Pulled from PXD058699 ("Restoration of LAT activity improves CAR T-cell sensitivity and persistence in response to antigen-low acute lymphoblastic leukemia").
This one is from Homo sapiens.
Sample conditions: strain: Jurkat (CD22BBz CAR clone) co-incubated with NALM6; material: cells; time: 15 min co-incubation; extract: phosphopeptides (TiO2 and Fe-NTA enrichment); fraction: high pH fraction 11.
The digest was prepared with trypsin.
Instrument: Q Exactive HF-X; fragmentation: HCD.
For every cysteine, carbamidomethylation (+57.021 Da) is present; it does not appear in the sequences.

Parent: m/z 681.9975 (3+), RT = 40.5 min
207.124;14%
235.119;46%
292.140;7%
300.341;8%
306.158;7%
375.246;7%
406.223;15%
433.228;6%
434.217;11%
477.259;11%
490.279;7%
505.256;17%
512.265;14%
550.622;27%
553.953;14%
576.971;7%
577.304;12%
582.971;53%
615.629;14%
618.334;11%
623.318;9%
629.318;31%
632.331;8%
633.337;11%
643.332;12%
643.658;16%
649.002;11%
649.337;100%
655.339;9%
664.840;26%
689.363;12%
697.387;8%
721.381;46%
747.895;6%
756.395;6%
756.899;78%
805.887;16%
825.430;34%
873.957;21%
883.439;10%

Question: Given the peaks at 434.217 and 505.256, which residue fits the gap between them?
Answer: The residue matching the gap of 71.039 is alanine (A), residue mass 71.037.

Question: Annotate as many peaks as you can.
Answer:
mz,ion
433.228,y3
805.887,y13(2+)
615.629,y15(3+)
434.217,b5
505.256,b6
618.334,b7
689.363,b8
649.337,b13(2+)
406.223,y6-H3PO4(2+)
512.265,y8-H3PO4(2+)
629.318,y10-H3PO4(2+)
664.840,y11-H3PO4(2+)
721.381,y12-H3PO4(2+)
756.899,y13-H3PO4(2+)
825.430,y14-H3PO4(2+)
873.957,y15-H3PO4(2+)
883.439,b17-H3PO4(2+)
477.259,a6
207.124,int. PH-CO
235.119,int. PH
306.158,int. APH
490.279,int. PHALA
756.395,int. PHPDR(+6.02)F

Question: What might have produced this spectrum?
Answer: AGAPHALAPHPDR(+6.02)FS(+79.97)HDR(+6.02) - very strong, 99%